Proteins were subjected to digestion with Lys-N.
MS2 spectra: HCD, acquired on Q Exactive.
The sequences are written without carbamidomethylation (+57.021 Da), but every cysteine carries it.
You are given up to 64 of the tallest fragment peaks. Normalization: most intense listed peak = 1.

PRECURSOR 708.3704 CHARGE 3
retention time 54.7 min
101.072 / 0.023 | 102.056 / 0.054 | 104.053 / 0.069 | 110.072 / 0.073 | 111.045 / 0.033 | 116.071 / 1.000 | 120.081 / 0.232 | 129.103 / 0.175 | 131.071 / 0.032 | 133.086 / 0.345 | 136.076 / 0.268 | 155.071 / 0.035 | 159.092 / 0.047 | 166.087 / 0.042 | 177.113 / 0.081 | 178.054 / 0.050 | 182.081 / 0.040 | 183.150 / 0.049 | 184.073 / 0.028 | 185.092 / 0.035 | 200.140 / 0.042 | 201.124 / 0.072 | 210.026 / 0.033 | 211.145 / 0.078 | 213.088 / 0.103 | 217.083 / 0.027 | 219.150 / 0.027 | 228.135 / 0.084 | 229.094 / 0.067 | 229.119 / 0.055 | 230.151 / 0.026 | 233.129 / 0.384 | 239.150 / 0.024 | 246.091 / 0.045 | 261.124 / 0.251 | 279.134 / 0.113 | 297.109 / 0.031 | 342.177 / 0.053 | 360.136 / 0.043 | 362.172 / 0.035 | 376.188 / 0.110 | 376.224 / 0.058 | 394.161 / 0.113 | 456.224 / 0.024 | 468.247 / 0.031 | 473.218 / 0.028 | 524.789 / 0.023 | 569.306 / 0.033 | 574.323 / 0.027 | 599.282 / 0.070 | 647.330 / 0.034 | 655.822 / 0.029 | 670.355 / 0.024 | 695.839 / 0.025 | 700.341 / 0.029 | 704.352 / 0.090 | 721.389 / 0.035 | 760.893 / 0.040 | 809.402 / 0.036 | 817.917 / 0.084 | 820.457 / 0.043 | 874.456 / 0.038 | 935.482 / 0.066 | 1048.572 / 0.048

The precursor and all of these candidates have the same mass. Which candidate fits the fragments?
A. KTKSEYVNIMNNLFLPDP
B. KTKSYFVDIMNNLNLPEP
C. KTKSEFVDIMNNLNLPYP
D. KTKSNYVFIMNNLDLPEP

Chosen: C (KTKSEFVDIMNNLNLPYP).

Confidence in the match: 0.99
Assignments: immonium E = 102.056, immonium M = 104.053, y1+ = 116.071, immonium F = 120.081, immonium Y = 136.076, internal LP-CO = 183.150, internal NL-CO = 200.140, internal DI-CO = 201.124, internal LP = 211.145, internal SE = 217.083, internal NL = 228.135, internal NN = 229.094, internal DI = 229.119, b2+ = 230.151, internal MN = 246.091, y2-H2O+ = 261.124, y2+ = 279.134, internal NNL = 342.177, internal MNN = 360.136, internal FVD = 362.172, y3+ = 376.188, internal NNLN = 456.224, b8++ = 468.247, internal IMNN = 473.218, b9++ = 524.789, b5+ = 574.323, b11++ = 647.330, b12-NH3++ = 695.839, b12++ = 704.352, b6+ = 721.389, b13++ = 760.893, b14-NH3++ = 809.402, b14++ = 817.917, b7+ = 820.457, b15++ = 874.456, b8+ = 935.482, b9+ = 1048.572